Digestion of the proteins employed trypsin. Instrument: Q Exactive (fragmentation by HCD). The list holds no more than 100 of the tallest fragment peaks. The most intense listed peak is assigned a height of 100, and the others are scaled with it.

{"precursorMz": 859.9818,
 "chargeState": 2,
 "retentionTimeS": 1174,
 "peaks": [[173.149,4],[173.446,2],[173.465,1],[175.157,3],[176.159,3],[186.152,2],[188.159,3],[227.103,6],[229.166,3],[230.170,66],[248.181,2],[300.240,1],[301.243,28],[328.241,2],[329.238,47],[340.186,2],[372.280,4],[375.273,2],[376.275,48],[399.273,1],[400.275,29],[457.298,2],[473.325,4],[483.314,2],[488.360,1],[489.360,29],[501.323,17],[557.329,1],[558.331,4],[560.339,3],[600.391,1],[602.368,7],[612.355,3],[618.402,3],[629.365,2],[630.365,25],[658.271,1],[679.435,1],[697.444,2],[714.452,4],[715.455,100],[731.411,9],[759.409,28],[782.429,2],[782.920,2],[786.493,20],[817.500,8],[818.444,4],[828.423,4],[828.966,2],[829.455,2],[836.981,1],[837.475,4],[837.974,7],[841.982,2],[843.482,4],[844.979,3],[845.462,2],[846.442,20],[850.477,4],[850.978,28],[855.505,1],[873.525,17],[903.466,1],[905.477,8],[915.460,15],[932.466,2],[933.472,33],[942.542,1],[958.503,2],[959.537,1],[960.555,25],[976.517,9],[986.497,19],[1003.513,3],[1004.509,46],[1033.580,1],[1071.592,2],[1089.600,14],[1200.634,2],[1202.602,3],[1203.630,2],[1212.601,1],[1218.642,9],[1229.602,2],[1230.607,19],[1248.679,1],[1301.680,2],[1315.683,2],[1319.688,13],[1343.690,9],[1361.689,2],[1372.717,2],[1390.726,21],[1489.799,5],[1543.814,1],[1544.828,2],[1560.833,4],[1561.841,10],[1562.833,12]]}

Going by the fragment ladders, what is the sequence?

Taking the precursor at m/z 859.9818 with its charge of 2+, we get a neutral mass of 1717.949 Da.

y ions: C-terminus first, starting mass water plus a proton (19.018):
y1 376.275: +357.257 = K(+229.16)
y2 489.360: +113.085 = L/I
y3 618.402: +129.042 = E
y4 715.455: +97.053 = P
y5 786.493: +71.038 = A
y6 873.525: +87.032 = S
y7 960.555: +87.030 = S
y8 1089.600: +129.045 = E
y9 1218.642: +129.042 = E
y10 1319.688: +101.046 = T
y11 1390.726: +71.038 = A
Interval from the last y ion to the full peptide (MH+): 328.23 = V with the terminal +229.16

The b series goes from the N-terminus, and its starting value is a proton (1.007):
b1 329.238: +328.231 = V with the terminal +229.16
b2 400.275: +71.037 = A
b3 501.323: +101.048 = T
b4 630.365: +129.042 = E
b5 759.409: +129.044 = E
b6 846.442: +87.033 = S
b7 933.472: +87.030 = S
b8 1004.509: +71.037 = A
b10 1230.607: +226.098 = a gap (could be E + P, in either order)
b11 1343.690: +113.083 = L/I
MH+ - H2O - last b ion: 357.26 = K(+229.16)

The sequence assigned to this spectrum is [+229.1629]-VATEESSAPEIK[+229.1629], and its computed mass is 1717.950 Da. The steps do not tell L from I, so the letters chosen there are not shown by the ladders.

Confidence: high
Peak assignments:
m/z 227.103: int. PE
m/z 230.170: cleaved tag
m/z 301.243: a1
m/z 329.238: b1
m/z 340.186: int. PEI
m/z 372.280: a2
m/z 376.275: y1
m/z 400.275: b2
m/z 473.325: a3
m/z 483.314: b3-H2O
m/z 489.360: y2
m/z 501.323: b3
m/z 600.391: y3-H2O
m/z 602.368: a4
m/z 612.355: b4-H2O
m/z 618.402: y3
m/z 630.365: b4
m/z 697.444: y4-H2O
m/z 715.455: y4
m/z 731.411: a5
m/z 759.409: b5
m/z 786.493: y5
m/z 818.444: a6
m/z 828.423: b6-H2O
m/z 846.442: b6
m/z 850.978: p-H2O++
m/z 855.505: y6-H2O
m/z 873.525: y6
m/z 905.477: a7
m/z 915.460: b7-H2O
m/z 933.472: b7
m/z 942.542: y7-H2O
m/z 960.555: y7
m/z 976.517: a8
m/z 986.497: b8-H2O
m/z 1004.509: b8
m/z 1071.592: y8-H2O
m/z 1089.600: y8
m/z 1200.634: y9-H2O
m/z 1202.602: a10
m/z 1212.601: b10-H2O
m/z 1218.642: y9
m/z 1230.607: b10
m/z 1301.680: y10-H2O
m/z 1319.688: y10
m/z 1343.690: b11
m/z 1372.717: y11-H2O
m/z 1390.726: y11